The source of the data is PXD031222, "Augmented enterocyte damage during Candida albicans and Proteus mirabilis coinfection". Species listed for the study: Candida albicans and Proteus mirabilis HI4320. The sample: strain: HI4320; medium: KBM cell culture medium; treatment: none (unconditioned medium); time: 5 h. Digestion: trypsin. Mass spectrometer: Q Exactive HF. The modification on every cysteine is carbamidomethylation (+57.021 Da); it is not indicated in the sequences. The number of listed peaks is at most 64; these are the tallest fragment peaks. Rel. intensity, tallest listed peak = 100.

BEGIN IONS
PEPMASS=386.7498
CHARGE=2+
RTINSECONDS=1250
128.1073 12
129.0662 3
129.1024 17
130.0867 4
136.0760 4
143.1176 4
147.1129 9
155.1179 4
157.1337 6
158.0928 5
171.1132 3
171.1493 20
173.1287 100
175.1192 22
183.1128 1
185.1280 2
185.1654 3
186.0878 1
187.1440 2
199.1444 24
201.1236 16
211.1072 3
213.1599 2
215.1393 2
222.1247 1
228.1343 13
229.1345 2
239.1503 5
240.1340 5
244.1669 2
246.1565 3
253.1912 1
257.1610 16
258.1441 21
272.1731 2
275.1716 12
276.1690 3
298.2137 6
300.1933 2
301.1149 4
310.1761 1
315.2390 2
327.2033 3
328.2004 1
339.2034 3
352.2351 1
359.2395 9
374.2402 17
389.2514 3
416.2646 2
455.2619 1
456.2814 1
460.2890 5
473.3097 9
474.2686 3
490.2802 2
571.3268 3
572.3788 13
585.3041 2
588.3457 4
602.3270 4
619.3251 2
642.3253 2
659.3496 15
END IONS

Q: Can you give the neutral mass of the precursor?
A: Using (m/z − 1.00728) × 2, the mass is 771.485 Da.

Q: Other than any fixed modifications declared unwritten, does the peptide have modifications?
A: The answer is no.

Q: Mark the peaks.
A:
y1	147.1129
y2	275.1716
y3	374.2402
y4	473.3097
y5	572.3788
b2	201.1236
b3	300.1933
y1-H2O	129.1024
y1-NH3	130.0867
y2-H2O	257.1610
y2-NH3	258.1441
y4-NH3	456.2814
b2-H2O	183.1128
a2	173.1287
VV-CO internal	171.1493
VV internal	199.1444
VQ internal	228.1343
VVV internal	298.2137
VVQ internal	327.2033

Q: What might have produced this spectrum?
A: TVVVVQK
ID confidence: 99%
Not ruled out: none